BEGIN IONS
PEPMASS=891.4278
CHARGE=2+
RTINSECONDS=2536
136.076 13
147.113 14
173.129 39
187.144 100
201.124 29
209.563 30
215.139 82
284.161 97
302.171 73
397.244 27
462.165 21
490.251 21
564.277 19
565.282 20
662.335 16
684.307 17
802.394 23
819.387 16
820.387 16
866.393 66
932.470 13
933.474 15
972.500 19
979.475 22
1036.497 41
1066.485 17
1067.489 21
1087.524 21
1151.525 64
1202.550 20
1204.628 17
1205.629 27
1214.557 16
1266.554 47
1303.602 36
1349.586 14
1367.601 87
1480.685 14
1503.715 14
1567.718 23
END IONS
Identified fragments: 147.113 -> y1, 490.251 -> y4, 662.335 -> y6, 866.393 -> y8, 979.475 -> y9, 1036.497 -> y10, 1151.525 -> y11, 1266.554 -> y12, 1367.601 -> y13, 684.307 -> y13++, 1480.685 -> y14, 1567.718 -> y15, 215.139 -> b2, 302.171 -> b3, 802.394 -> y8-CH4SO, 972.500 -> y10-CH4SO, 1087.524 -> y11-CH4SO, 1202.550 -> y12-CH4SO, 1303.602 -> y13-CH4SO, 1349.586 -> y13-H2O, 1503.715 -> y15-CH4SO, 284.161 -> b3-H2O, 397.244 -> b4-H2O, 187.144 -> a2, 173.129 -> int LS-CO, 201.124 -> int LS
Sequences that fit:
* TLSITDN[+0.9840]GIGM[+15.9949]TADEVK (confidence 0.99)
Modified residues: deamidation on N7 and oxidation on M11
Precursor mass error: +0.6 ppm
Intensity explained: 80%
Bonds covered: 11 of 16
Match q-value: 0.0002
Protein: Heat shock protein (htpG, P74702)
Protein positions: 74-90
Species: Synechocystis sp.
Precursor neutral mass: 1780.841 Da

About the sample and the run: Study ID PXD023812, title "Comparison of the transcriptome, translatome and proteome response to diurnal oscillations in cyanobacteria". In terms of species, the sample is from Synechocystis sp. PCC 6803 substr. GT-I. The sample: strain: PCC 6803 substrain GT-I; material: cells; medium: BG-11; setting: turbidostat photobioreactor, artificial day-night light regime, 7% CO2. The protease here was trypsin. Spectra were acquired by HCD fragmentation; the instrument was Q Exactive HF.